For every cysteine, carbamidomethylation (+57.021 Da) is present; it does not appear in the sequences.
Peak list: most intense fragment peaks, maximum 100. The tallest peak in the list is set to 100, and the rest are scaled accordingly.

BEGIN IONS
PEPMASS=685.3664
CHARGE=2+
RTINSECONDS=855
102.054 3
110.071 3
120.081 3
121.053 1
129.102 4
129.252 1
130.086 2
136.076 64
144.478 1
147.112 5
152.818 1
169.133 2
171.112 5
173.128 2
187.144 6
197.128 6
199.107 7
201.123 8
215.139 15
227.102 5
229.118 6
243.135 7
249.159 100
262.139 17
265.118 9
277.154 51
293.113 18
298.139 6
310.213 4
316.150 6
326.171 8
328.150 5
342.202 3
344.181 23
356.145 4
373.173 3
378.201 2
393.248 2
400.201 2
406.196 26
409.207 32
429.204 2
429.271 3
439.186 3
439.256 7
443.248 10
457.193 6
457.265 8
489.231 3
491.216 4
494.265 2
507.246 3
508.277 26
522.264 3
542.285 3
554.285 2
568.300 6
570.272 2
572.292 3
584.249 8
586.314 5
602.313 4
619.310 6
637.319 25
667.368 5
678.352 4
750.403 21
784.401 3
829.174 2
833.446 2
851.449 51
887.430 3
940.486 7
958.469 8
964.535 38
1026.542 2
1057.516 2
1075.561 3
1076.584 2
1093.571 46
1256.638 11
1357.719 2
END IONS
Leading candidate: LYEITIEVFDK, probability 99%
Mods: none | Elemental formula: C65H100N12O20 | Explained intensity: 81% | Backbone bonds with an ion: 10 of 10 | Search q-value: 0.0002 | Observed mass: 1368.718 Da | Order taken from the database: none
Marked peaks: 147.112 -> y1+; 262.139 -> y2+; 409.207 -> y3+; 508.277 -> y4+; 637.319 -> y5+; 750.403 -> y6+; 851.449 -> y7+; 964.535 -> y8+; 1093.571 -> y9+; 1256.638 -> y10+; 277.154 -> b2+; 406.196 -> b3+; 129.102 -> y1-H2O+; 130.086 -> y1-NH3+; 619.310 -> y5-H2O+; 833.446 -> y7-H2O+; 1075.561 -> y9-H2O+; 602.313 -> b5-H2O+; 249.159 -> a2+; 378.201 -> a3+; 187.144 -> int(IT-CO); 197.128 -> int(IT-H2O); 201.123 -> int(EV-CO); 215.139 -> int(IT); 229.118 -> int(EV); 243.135 -> int(EI); 265.118 -> int(YE-CO); 293.113 -> int(YE); 326.171 -> int(EIT-H2O); 342.202 -> int(IEV); 344.181 -> int(EIT); 443.248 -> int(TIEV); 457.265 -> int(EITI); 491.216 -> int(EVFD); 507.246 -> int(YEIT); 102.054 -> immonium E; 120.081 -> immonium F; 136.076 -> immonium Y

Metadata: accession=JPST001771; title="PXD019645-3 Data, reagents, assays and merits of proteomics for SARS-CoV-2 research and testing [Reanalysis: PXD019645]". Sample conditions: material: cells. Proteins were cut into peptides with trypsin. Instrument for these spectra: Orbitrap Fusion Lumos.